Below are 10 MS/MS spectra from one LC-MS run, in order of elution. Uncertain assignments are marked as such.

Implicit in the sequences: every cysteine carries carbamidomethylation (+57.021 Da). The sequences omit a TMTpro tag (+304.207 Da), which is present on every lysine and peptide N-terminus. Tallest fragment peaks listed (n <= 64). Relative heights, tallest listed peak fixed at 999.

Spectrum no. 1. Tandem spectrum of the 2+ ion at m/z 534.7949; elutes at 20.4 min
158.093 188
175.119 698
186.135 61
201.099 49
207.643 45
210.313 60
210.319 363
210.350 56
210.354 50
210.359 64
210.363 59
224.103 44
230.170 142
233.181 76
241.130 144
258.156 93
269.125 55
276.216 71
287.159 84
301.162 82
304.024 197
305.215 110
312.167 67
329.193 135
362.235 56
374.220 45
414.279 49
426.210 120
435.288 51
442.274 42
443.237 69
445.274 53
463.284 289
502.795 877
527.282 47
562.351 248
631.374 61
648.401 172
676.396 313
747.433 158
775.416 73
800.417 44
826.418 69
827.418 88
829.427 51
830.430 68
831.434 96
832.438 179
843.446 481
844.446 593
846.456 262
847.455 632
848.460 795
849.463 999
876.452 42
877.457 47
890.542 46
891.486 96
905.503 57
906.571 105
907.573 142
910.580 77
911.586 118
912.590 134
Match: GTVNAM[+15.9949]R
ID confidence: 0.90
PTMs: oxidation on M6; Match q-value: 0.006; Taxon: Rattus norvegicus; Order taken from the database: none
Matched peaks: 158.093 (y1-NH3) | 175.119 (y1) | 258.156 (y2-CH4SO) | 305.215 (tag ion) | 329.193 (y3-CH4SO) | 362.235 (b1) | 435.288 (a2) | 443.237 (y4-CH4SO) | 445.274 (b2-H2O) | 463.284 (b2) | 502.795 (precursor-CH4SO²⁺) | 562.351 (b3) | 648.401 (a4) | 676.396 (b4) | 747.433 (b5) | 876.452 (b6-H2O)

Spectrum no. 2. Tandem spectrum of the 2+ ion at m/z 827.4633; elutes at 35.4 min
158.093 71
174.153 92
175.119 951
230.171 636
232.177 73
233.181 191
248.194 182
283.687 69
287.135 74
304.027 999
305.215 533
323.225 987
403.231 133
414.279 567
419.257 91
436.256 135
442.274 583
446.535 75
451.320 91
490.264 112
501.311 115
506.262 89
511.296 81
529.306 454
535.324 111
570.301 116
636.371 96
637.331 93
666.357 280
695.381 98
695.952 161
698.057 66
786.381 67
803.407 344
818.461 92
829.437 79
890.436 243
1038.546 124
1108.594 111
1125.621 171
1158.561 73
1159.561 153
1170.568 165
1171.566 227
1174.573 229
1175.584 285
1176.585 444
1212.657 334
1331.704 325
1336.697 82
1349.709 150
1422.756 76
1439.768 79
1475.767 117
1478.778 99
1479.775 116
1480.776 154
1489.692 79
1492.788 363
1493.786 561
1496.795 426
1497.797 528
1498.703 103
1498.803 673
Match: no reliable match

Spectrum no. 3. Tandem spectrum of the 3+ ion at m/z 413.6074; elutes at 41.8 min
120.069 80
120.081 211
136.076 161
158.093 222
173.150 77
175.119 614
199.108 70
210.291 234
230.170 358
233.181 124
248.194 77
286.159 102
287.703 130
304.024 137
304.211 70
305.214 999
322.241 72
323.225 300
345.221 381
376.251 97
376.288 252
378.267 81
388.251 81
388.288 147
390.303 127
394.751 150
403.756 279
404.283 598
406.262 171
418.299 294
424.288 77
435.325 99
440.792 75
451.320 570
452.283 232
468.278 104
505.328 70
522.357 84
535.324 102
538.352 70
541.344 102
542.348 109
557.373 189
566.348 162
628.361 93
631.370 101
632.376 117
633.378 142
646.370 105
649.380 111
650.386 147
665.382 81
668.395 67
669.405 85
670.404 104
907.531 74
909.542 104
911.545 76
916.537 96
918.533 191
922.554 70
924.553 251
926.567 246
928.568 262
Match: none found

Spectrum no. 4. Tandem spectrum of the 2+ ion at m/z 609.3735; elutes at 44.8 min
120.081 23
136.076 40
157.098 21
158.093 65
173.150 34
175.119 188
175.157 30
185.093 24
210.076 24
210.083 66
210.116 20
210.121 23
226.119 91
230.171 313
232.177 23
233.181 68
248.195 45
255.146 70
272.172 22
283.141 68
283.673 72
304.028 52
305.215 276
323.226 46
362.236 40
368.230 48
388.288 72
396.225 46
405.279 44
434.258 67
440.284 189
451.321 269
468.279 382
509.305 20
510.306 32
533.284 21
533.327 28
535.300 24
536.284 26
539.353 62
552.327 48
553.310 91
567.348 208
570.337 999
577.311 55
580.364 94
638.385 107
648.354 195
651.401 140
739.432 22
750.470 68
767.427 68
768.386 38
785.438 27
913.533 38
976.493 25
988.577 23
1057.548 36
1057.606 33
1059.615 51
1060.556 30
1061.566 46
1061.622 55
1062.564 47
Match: not identified

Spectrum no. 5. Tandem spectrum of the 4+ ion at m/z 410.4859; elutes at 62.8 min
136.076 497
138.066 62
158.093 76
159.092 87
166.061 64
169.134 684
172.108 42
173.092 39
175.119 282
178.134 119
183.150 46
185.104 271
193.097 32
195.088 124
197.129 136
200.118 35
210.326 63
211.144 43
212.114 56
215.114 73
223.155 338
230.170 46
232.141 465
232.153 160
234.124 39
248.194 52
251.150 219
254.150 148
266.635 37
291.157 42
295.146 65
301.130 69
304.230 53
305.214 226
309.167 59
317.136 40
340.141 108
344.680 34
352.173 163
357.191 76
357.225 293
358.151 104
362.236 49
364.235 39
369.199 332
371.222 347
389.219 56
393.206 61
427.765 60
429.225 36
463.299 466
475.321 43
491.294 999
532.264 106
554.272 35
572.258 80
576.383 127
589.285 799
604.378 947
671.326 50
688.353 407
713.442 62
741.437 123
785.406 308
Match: no reliable match

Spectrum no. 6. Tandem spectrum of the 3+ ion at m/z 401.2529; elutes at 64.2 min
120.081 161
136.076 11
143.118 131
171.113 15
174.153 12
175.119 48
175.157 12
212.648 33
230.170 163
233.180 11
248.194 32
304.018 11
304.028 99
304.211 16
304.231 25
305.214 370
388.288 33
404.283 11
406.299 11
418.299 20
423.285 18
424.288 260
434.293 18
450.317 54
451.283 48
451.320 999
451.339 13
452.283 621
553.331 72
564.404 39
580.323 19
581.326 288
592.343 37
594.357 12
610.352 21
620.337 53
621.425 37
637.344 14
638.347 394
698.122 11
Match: not identified

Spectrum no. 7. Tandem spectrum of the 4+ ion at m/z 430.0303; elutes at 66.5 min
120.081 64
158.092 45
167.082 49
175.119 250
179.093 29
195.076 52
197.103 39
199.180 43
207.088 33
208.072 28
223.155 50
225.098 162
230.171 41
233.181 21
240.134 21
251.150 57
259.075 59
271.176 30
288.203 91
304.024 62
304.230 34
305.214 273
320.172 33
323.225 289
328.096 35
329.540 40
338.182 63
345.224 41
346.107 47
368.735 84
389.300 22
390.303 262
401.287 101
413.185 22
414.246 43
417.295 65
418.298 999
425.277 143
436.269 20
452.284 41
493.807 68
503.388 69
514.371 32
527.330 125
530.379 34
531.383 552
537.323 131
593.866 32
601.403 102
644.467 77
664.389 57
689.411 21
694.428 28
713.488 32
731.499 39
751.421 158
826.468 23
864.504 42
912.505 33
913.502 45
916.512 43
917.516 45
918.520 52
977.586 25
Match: unknown

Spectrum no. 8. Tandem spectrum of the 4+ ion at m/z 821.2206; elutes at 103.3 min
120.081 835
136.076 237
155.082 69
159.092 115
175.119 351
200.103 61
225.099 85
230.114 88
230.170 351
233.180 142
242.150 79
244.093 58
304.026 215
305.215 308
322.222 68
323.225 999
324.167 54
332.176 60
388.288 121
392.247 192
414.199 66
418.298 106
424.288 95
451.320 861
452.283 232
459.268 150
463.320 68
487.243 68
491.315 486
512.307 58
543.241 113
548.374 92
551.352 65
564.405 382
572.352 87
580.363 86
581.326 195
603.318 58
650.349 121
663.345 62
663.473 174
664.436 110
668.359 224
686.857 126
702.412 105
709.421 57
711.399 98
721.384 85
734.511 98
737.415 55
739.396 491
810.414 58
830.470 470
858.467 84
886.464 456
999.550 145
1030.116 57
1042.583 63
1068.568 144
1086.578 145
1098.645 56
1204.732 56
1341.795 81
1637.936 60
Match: not identified

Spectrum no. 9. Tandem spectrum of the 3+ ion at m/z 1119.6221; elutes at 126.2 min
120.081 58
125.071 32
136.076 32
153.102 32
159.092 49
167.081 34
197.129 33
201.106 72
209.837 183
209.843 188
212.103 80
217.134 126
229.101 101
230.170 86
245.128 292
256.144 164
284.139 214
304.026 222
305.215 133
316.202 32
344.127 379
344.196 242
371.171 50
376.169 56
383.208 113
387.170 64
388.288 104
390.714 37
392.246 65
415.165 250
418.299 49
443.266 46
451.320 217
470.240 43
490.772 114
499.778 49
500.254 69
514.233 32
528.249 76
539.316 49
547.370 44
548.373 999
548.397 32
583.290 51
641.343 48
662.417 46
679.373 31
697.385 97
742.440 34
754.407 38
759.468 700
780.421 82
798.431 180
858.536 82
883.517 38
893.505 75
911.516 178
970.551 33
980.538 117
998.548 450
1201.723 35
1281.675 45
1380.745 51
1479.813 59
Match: unknown

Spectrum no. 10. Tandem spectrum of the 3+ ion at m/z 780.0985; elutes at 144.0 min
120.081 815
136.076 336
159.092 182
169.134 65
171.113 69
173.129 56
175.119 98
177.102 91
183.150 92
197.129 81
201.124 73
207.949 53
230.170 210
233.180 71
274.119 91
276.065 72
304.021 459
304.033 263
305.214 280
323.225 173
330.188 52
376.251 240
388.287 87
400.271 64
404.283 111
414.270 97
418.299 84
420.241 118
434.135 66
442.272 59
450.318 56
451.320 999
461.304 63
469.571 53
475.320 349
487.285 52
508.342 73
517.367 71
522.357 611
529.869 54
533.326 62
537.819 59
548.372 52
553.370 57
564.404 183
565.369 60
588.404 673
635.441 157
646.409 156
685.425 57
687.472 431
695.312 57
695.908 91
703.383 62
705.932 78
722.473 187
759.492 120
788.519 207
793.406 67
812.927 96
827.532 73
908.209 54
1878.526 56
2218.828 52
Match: no confident match

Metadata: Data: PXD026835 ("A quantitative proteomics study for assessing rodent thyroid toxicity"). The sample was obtained from Rattus norvegicus. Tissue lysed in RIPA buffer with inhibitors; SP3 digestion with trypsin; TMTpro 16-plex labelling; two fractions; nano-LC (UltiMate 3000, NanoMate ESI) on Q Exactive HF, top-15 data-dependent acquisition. The digestion used trypsin. Instrument: Q Exactive HF, HCD.